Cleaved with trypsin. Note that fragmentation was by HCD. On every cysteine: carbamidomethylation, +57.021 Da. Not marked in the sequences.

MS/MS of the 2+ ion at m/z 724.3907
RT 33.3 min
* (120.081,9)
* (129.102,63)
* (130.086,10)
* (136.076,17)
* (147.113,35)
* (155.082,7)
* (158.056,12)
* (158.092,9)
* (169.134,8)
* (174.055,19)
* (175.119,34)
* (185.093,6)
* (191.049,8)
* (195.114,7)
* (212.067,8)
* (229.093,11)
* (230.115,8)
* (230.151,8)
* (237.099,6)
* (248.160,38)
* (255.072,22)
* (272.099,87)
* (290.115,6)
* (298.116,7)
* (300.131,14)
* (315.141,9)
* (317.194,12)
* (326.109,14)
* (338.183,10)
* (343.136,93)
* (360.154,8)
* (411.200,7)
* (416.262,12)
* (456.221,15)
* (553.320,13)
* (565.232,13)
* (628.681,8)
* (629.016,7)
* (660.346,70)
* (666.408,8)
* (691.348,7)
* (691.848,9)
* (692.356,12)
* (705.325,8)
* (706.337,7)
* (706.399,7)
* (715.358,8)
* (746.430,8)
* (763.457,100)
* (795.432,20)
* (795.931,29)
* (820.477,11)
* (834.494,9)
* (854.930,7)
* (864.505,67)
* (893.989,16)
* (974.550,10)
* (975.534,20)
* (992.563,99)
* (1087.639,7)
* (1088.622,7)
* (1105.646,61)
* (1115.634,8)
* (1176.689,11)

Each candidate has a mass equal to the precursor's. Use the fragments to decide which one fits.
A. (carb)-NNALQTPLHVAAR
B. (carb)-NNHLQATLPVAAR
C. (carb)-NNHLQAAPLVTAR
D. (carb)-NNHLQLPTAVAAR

A = (carb)-NNALQTPLHVAAR. b and y ions matched in the spectrum: 14 for A, 6 for B, 4 for C and 6 for D.

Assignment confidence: 99%
Peak assignments:
m/z 158.056: b1+
m/z 158.092: y1-NH3+
m/z 175.119: y1+
m/z 230.115: int(QT)
m/z 255.072: b2-NH3+
m/z 272.099: b2+
m/z 315.141: a3+
m/z 317.194: y3+
m/z 326.109: b3-NH3+
m/z 343.136: b3+
m/z 416.262: y4+
m/z 456.221: b4+
m/z 553.320: y5+
m/z 666.408: y6+
m/z 746.430: y7-NH3+
m/z 763.457: y7+
m/z 864.505: y8+
m/z 974.550: y9-H2O+
m/z 975.534: y9-NH3+
m/z 992.563: y9+
m/z 1087.639: y10-H2O+
m/z 1088.622: y10-NH3+
m/z 1105.646: y10+
m/z 1176.689: y11+